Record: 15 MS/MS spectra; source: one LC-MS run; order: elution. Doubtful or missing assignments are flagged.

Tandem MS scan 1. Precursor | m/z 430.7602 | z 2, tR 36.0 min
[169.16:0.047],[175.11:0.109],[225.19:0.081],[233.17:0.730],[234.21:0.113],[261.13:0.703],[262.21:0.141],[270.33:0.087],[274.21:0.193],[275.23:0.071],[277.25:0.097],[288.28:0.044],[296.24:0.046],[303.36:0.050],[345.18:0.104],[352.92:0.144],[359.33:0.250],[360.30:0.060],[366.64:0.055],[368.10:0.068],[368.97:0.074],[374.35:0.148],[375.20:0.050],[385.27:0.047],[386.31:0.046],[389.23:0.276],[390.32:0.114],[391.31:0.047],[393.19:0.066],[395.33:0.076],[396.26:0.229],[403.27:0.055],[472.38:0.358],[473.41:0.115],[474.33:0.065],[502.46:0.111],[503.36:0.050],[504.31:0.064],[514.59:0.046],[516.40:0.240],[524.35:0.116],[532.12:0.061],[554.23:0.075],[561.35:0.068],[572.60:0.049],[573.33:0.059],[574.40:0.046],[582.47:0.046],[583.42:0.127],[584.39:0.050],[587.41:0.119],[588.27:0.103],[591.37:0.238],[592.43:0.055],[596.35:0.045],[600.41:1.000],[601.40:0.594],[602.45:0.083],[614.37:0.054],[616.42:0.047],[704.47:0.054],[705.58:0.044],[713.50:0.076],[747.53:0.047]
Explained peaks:
175.11	y1
270.33	b2
288.28	y2
345.18	y3
352.92	y6^2
516.40	b4
573.33	b5
591.37	y5
592.43	y5+i
704.47	y6
Putative peptide: RLVM(+15.99)GLR (prob. 30%); alternatively M(+15.99)IIIIIE (prob. 30%)

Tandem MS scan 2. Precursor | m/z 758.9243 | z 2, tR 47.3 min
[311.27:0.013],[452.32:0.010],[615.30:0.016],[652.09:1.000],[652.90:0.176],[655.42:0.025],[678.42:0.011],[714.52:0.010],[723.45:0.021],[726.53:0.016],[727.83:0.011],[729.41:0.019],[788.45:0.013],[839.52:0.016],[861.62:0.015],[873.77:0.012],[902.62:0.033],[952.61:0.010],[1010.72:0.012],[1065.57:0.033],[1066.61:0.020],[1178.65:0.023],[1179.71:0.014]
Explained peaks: none
Putative peptide: unknown

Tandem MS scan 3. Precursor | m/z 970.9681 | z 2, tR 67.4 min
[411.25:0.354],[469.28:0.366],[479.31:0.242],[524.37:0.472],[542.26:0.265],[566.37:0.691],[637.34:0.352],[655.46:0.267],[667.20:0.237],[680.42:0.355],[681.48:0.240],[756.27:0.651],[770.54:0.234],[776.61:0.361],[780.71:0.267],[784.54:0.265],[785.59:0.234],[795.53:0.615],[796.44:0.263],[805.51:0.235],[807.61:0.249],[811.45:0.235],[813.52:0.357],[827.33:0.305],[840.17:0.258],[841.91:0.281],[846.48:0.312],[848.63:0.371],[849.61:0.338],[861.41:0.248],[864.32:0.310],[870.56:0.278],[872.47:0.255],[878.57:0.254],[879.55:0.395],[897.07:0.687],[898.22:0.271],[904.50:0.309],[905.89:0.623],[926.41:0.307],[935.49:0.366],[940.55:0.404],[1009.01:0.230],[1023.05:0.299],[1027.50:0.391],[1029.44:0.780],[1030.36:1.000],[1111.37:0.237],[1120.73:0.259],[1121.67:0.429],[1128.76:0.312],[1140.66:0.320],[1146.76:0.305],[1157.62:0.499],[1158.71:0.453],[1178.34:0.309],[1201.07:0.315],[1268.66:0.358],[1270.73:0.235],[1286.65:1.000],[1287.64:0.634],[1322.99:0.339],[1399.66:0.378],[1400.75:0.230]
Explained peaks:
411.25	b4-H2O
469.28	y4
524.37	b5-H2O
542.26	b5
566.37	y5
655.46	b6
680.42	y6
784.54	b7
795.53	y7
796.44	y7+i
805.51	b14^2
841.91	y15^2
1029.44	y9
1146.76	b10
1157.62	y10
1158.71	y10+i
1286.65	y11
1287.64	y11+i
1399.66	y12
1400.75	y12+i
Putative peptide: EELGLIEQAYDNPHEAL (prob. 99%)
PTMs: none | Bonds covered: 10 of 16 | Specificity: one end was not made by the enzyme

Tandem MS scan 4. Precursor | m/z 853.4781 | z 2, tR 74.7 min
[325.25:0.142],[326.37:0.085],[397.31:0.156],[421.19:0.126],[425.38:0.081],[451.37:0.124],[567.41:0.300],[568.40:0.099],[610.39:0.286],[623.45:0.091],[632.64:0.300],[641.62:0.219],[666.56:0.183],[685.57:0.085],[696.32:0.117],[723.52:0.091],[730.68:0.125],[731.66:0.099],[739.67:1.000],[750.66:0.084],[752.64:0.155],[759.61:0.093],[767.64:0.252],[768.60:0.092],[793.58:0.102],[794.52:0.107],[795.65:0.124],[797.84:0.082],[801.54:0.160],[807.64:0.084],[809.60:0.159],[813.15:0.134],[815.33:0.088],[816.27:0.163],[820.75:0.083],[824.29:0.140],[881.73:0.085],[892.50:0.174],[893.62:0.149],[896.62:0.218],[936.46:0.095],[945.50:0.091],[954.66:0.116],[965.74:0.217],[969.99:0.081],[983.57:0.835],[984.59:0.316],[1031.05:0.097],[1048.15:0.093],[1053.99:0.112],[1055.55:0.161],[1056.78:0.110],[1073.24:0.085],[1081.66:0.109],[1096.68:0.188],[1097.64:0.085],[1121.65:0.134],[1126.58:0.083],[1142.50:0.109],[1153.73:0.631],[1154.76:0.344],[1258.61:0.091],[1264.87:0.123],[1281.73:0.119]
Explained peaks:
397.31	y3
425.38	b4
567.41	y5
568.40	y5+i
610.39	b6
632.64	y12-H2O^2
641.62	y12^2
666.56	y6
723.52	b7
739.67	y14^2
767.64	y7
768.60	y7+i
896.62	y8
983.57	y9
984.59	y9+i
1096.68	y10
1097.64	y10+i
1121.65	b11-H2O
1153.73	y11
1154.76	y11+i
1281.73	y12
Putative peptide: (+27.99)-SLPVQGLSETVGILHK (prob. 90%)
PTMs: formylation on the N-terminus | Bonds covered: 10 of 15

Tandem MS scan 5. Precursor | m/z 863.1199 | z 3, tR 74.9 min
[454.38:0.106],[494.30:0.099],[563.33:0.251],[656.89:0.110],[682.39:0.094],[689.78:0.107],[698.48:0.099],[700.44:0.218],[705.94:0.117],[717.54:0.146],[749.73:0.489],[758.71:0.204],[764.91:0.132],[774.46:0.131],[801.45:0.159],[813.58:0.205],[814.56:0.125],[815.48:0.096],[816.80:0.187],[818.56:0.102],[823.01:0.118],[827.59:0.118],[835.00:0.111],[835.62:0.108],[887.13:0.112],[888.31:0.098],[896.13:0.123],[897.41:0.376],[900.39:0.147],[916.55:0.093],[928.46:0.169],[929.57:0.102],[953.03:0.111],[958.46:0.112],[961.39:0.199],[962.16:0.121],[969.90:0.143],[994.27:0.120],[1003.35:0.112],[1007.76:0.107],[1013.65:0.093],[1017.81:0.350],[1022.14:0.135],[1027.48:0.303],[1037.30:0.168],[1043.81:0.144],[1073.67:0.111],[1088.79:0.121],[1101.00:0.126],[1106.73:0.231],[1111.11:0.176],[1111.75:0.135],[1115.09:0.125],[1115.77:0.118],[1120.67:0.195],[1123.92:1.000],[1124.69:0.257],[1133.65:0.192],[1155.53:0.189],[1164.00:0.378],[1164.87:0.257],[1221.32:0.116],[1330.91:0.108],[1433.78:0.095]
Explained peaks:
563.33	y5
682.39	y6-H2O
700.44	y6
749.73	y21^3
813.58	y7
814.56	y7+i
897.41	y17^2
928.46	y8
929.57	y8+i
961.39	y18^2
1017.81	y19^2
1027.48	y9
1115.77	b11-H2O
1123.92	y21^2
1133.65	b11
1164.00	b22^2
Putative peptide: (+27.99)-SLIPDIKPLAGQEAVVDLHADDSR (prob. 30%)

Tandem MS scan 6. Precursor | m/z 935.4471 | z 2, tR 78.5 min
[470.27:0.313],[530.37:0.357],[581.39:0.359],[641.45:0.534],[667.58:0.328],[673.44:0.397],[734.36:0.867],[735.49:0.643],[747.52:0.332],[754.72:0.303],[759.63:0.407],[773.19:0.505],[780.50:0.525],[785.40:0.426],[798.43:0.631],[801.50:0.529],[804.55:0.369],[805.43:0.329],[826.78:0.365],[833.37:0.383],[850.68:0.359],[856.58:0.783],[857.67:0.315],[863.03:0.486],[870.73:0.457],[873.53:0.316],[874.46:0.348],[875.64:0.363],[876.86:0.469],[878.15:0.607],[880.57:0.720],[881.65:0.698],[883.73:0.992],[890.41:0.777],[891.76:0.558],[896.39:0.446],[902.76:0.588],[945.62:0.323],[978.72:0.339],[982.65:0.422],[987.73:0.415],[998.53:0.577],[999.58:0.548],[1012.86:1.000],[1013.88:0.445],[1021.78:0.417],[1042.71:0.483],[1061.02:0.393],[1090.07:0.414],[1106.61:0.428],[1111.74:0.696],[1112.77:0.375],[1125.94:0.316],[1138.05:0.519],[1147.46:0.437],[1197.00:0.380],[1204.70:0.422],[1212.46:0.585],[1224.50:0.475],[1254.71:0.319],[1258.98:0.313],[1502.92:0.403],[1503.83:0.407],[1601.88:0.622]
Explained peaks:
641.45	y5
754.72	y6
801.50	y13^2
883.73	y7
998.53	y8
1111.74	y9
1112.77	y9+i
1258.98	y10
1502.92	y12
1503.83	y12+i
1601.88	y13
Putative peptide: MHVDEFIDELLHSER (prob. 80%)

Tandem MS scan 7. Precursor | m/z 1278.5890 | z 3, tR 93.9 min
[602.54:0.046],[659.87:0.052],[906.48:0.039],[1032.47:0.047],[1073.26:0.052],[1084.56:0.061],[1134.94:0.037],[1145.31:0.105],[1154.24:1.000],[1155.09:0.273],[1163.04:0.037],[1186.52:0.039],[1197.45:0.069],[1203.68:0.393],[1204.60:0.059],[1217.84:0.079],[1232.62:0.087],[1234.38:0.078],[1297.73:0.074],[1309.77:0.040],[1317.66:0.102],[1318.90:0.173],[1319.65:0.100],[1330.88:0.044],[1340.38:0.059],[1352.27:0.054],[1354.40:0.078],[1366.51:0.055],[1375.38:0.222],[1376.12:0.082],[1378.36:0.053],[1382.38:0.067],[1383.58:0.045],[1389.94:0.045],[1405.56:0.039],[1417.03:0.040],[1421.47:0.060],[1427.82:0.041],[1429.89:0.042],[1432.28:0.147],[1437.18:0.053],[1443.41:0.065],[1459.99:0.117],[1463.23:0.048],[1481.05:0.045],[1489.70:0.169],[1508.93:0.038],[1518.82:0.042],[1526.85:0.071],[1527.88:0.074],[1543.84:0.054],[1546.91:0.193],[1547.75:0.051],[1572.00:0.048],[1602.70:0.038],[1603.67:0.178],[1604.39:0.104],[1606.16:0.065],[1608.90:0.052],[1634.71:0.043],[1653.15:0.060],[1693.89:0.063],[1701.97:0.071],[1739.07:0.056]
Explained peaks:
1084.56	b10
1154.24	y19^2
1203.68	y10
1204.60	y10+i
1317.66	y11
1318.90	y22^2
1375.38	y23^2
1427.82	b13
1432.28	y24^2
1489.70	y25^2
1526.85	b14
1527.88	b14+i
1603.67	y27^2
Putative peptide: DGELNVLDDILTEVPEQ(+0.98)DDELYNPESEQDKNEK (prob. 25%); alternatively DGELNVLDDILTEVPEQDDELYNPESEQDKN(+0.98)EK (prob. 20%); alternatively DGELNVLDDILTEVPEQDDELYN(+0.98)PESEQDKNEK (prob. 10%); alternatively DGELNVLDDILTEVPEQDDELYNPESEQDKNEK via the M+1 peak (prob. 10%)

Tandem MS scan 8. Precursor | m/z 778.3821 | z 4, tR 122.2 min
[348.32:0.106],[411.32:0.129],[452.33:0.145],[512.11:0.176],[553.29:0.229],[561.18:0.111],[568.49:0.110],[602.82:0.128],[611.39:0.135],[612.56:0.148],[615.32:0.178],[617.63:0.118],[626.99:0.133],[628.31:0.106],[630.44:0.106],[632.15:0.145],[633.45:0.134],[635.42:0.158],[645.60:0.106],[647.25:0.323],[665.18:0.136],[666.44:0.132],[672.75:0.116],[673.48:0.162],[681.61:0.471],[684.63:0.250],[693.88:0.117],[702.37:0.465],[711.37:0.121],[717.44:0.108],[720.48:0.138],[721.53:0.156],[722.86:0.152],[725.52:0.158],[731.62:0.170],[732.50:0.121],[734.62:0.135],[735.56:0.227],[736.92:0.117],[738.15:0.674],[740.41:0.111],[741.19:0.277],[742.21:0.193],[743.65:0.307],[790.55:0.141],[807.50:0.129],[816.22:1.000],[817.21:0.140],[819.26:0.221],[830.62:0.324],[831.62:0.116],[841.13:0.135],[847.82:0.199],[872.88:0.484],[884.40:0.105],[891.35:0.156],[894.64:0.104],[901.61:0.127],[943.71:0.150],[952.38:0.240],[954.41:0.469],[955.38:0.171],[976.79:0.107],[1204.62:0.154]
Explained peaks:
681.61	y12^2
738.15	y13^2
741.19	b14^2
790.55	b15^2
816.22	y15^2
830.62	b8
831.62	b8+i
872.88	y16^2
884.40	b9-NH3 or y24^3
901.61	b9
954.41	y17^2
1204.62	b12
Putative peptide: SAVMALQEACEAYLVGLFEDTNLCAIHAK (prob. 85%)

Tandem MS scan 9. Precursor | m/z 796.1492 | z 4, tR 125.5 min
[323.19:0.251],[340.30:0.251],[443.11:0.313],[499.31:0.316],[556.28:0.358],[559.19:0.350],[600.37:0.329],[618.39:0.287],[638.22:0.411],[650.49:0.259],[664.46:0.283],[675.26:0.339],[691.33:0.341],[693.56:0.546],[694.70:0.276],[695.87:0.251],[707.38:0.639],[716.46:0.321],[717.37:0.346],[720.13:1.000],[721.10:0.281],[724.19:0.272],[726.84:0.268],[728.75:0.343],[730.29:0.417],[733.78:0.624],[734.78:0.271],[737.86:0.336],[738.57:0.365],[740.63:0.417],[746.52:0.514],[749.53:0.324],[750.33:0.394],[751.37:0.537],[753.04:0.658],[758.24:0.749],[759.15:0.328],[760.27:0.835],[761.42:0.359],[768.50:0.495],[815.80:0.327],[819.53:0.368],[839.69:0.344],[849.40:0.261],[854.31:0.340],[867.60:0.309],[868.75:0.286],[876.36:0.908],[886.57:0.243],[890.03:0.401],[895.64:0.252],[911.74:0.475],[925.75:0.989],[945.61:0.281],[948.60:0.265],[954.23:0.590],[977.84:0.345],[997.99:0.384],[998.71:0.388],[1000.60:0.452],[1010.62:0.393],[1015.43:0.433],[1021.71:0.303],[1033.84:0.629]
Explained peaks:
340.30	y3
443.11	y4
556.28	y5
618.39	b6
675.26	b7
737.86	b15^2
746.52	b8
819.53	b16^2
854.31	y15^2
886.57	y8
890.03	y16^2
925.75	b18^2
954.23	b19^2 or y17^2
997.99	y18^2
1010.62	b20^2
1015.43	y9
1033.84	y19^2
Putative peptide: FQSAAIGALQEASEAYLVGLFEDTNLCAIH (prob. 90%)

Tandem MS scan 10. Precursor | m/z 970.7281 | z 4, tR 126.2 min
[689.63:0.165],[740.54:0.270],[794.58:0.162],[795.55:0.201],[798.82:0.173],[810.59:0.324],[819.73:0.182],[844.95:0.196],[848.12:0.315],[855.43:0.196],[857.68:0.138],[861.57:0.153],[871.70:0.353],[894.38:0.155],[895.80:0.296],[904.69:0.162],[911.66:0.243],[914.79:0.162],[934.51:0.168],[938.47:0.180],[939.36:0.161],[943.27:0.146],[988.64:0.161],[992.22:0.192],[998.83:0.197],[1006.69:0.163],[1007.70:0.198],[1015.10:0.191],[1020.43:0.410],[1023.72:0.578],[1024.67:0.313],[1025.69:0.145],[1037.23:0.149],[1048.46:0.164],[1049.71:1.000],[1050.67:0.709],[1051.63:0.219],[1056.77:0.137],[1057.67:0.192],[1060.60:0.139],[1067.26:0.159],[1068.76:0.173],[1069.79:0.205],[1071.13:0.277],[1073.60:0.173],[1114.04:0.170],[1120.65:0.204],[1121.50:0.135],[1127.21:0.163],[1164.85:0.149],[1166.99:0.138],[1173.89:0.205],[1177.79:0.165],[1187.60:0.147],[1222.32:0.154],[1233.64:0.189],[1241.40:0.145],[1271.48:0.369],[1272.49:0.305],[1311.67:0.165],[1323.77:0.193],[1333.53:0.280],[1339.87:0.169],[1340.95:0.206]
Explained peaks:
740.54	y6
810.59	b8
911.66	b9
992.22	b20^2
1006.69	b10-H2O
1007.70	b10-NH3
1049.71	y9
1050.67	y9+i
1177.79	y10
1222.32	y22^2
1339.87	b13
Putative peptide: EGGVQLLLTIVDTPGFGDAVDNSNCWQPVIDYIDSK via the M+1 peak (prob. 50%)

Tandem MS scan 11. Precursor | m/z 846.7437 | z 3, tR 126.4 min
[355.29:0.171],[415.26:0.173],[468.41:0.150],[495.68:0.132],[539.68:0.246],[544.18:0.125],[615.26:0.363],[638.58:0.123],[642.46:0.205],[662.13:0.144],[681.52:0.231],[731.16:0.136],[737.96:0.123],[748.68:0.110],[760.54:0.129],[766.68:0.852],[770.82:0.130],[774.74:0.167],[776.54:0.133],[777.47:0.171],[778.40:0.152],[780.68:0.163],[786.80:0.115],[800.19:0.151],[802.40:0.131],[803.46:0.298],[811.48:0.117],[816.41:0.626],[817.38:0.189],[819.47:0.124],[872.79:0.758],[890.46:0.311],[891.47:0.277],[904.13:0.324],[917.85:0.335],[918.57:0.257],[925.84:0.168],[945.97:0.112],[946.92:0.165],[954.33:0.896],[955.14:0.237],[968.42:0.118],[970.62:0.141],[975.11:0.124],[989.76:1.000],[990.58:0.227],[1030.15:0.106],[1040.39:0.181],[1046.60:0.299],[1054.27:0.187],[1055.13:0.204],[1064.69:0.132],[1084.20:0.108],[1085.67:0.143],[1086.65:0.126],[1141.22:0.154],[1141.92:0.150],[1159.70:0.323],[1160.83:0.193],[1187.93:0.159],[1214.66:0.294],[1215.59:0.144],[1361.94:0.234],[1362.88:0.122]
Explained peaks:
355.29	y3
415.26	b4-NH3
468.41	y4
539.68	y5
642.46	y6
681.52	y12^2
766.68	y14^2
777.47	b7-H2O
816.41	y15^2
872.79	y16^2
890.46	b8-H2O
954.33	y17^2
970.62	y9
989.76	y18^2
1046.60	b10-H2O
1054.27	y19^2
1064.69	b10
1085.67	y10
1141.22	y21^2
1159.70	b11-H2O
1160.83	b11-H2O+i
1187.93	b22-H2O^2
1214.66	y11
1215.59	y11+i
1361.94	y12
1362.88	y12+i
Putative peptide: QEACEAYLVGLFEDTNLCAIHAK (prob. 90%)

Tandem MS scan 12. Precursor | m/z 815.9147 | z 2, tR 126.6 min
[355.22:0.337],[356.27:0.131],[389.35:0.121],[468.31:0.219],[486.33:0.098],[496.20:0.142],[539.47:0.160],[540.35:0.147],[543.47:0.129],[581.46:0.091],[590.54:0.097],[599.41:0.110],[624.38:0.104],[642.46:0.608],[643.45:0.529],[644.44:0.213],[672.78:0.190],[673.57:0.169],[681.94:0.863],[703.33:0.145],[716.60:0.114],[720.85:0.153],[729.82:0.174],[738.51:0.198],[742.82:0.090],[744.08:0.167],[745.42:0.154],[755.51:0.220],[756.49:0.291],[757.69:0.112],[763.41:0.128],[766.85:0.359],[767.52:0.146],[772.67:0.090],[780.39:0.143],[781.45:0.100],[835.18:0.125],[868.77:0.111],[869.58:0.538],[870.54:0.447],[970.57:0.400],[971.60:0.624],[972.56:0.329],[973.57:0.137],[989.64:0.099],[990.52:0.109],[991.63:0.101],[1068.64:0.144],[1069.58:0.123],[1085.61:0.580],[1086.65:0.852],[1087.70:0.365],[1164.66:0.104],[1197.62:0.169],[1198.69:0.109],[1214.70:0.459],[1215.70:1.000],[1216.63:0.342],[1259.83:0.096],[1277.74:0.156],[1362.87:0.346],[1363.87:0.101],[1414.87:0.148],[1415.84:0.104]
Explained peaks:
355.22	y3
389.35	a4
468.31	y4
539.47	y5
543.47	y10^2
624.38	y6-H2O
642.46	y6
755.51	y7
766.85	y14^2
869.58	y8
970.57	y9
971.60	b9-H2O
972.56	b9-H2O+i
989.64	b9
1068.64	y10-NH3
1069.58	y10-NH3+i
1085.61	y10
1197.62	y11-NH3
1198.69	y11-NH3+i
1214.70	y11
Putative peptide: VGLFEDTNLCAIHAK (prob. 90%)

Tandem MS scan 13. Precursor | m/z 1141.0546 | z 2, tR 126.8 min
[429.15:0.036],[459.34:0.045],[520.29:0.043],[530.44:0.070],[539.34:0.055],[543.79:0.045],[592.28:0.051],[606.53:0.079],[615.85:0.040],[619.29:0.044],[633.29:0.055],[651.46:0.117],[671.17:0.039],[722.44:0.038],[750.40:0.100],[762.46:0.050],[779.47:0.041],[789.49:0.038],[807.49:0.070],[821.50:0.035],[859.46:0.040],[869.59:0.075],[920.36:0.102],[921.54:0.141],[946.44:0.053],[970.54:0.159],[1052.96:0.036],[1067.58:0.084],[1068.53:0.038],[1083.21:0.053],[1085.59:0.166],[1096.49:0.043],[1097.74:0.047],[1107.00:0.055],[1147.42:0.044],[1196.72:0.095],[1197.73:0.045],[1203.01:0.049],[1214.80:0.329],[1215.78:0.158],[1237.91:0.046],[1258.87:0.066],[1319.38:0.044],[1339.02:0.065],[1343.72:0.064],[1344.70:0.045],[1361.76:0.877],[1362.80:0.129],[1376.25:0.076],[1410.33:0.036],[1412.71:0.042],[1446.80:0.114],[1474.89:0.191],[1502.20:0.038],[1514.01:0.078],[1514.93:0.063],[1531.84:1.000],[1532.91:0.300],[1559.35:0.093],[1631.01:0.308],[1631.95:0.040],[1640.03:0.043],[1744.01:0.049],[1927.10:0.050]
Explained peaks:
520.29	b5-H2O
539.34	y5
633.29	b6-H2O
651.46	b6
722.44	a7
750.40	b7
779.47	a8
789.49	b8-H2O
807.49	b8
869.59	y8
920.36	b9
970.54	y9
1067.58	b10
1085.59	y10
1196.72	b11
1214.80	y11
1215.78	y11+i
1343.72	y12-H2O
1361.76	y12
1362.80	y12+i
1412.71	b13
1474.89	y13
1531.84	y14
1532.91	y14+i
1631.01	y15
1631.95	y15+i
1640.03	b15
1744.01	y16
1927.10	b18
Putative peptide: ACEAYLVGLFEDTNLCAIHAK (prob. 90%)

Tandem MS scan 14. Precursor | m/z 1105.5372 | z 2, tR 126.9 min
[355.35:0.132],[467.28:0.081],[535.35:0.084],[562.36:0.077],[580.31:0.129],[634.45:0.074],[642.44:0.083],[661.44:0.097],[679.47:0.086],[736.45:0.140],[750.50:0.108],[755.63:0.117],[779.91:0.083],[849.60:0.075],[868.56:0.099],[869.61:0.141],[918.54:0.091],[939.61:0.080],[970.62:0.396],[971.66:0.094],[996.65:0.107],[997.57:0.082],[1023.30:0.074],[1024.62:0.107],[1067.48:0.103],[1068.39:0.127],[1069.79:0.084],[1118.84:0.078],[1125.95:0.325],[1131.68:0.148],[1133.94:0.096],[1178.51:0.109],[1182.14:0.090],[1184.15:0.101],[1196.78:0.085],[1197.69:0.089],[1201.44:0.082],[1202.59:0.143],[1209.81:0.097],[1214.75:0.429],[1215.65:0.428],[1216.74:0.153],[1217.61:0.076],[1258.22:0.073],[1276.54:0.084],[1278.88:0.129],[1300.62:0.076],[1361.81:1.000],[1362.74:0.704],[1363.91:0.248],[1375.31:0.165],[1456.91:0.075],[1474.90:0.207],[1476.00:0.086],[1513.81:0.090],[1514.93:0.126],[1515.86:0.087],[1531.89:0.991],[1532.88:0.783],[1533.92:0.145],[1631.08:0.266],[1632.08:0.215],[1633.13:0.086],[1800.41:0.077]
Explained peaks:
355.35	y3
467.28	b4
562.36	b5-H2O
580.31	b5
642.44	y6
661.44	b6-H2O
679.47	b6
736.45	b7
755.63	y7
849.60	b8
869.61	y8
970.62	y9
971.66	y9+i
996.65	b9
997.57	b9+i
1196.78	y11-H2O
1197.69	y11-NH3
1214.75	y11
1361.81	y12
1362.74	y12+i
1456.91	y13-H2O
1474.90	y13
1476.00	y13+i
1513.81	y14-H2O
1514.93	y14-NH3
1515.86	y14-NH3+i
1531.89	y14
1532.88	y14+i
1631.08	y15
1632.08	y15+i
Putative peptide: CEAYLVGLFEDTNLCAIHAK (prob. 90%)

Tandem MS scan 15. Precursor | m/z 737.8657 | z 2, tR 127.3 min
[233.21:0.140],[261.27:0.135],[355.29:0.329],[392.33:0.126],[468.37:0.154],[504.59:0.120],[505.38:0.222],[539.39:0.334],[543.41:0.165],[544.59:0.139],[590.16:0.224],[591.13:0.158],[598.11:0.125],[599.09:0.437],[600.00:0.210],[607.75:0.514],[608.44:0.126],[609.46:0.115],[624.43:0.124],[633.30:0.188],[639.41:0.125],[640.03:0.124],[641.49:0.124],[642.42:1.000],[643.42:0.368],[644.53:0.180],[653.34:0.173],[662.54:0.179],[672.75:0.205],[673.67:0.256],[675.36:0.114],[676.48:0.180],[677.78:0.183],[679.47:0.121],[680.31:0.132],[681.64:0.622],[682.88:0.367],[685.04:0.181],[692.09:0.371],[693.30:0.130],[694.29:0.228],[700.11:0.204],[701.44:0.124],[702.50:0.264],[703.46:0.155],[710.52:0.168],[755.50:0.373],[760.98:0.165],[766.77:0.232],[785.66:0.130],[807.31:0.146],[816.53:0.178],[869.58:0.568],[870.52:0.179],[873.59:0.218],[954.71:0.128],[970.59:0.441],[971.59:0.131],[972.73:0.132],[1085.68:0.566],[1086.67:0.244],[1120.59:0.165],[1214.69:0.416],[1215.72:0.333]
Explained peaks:
233.21	a2
261.27	b2
355.29	y3
468.37	y4
505.38	b4
539.39	y5
543.41	y10^2
607.75	y11^2
642.42	y6
643.42	y6+i
681.64	y12^2
755.50	y7
816.53	b7-NH3
869.58	y8
870.52	y8+i
970.59	y9
971.59	y9+i
1085.68	y10
1086.67	y10+i
1120.59	b10
1214.69	y11
1215.72	y11+i
Putative peptide: LFEDTNLCAIHAK (prob. 90%)

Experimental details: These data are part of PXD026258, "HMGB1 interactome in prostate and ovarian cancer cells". In terms of species, the sample is from Homo sapiens. Recorded for this sample: material: cancer cells. The protease here was trypsin. MS instrument: LTQ Orbitrap Velos | fragmentation: CID. Fragment masses are of low resolution, good to about 0.5 m/z.